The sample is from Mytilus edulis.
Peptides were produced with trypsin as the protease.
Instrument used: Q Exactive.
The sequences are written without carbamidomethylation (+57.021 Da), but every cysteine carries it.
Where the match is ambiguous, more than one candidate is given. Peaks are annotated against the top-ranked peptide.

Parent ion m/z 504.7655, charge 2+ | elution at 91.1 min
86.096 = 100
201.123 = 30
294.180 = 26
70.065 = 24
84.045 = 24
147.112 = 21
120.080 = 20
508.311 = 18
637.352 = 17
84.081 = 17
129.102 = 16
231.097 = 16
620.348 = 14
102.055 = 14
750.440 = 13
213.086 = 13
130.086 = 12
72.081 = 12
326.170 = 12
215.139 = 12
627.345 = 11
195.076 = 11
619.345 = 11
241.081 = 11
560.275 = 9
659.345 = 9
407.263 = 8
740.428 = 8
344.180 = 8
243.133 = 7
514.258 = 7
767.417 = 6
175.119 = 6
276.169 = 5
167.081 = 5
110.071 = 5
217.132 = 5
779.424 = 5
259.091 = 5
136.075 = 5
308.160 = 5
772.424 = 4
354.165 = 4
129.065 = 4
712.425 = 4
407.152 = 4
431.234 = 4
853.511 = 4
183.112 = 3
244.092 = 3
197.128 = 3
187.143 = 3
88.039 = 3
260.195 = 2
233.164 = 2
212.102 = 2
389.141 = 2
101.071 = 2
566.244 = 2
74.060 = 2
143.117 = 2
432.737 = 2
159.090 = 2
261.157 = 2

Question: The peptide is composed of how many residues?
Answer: Length: 8 residues.

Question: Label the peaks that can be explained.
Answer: 74.060 (T immonium), 84.045 (E-H2O immonium), 84.081 (K-NH3 immonium), 86.096 (L/I immonium), 102.055 (a1), 120.080 (F immonium), 129.102 (y1-H2O), 130.086 (y1-NH3), 147.112 (y1), 187.143 (internal TL-CO), 197.128 (internal TL-H2O), 215.139 (internal TL), 231.097 (a2), 233.164 (internal LF-CO), 241.081 (b2-H2O), 243.133 (internal EL), 259.091 (b2), 261.157 (internal LF), 276.169 (y2-H2O), 294.180 (y2), 344.180 (a3), 354.165 (b3-H2O), 407.263 (y3), 431.234 (y7-H2O 2+), 508.311 (y4), 619.345 (y5-H2O), 637.352 (y5), 750.440 (y6)

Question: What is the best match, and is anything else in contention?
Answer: EELETLFK
Chance of being right: 0.99
Other possibilities: none found

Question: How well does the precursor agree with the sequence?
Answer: The calculated value is m/z 504.7660, and the resulting error is -1.1 ppm.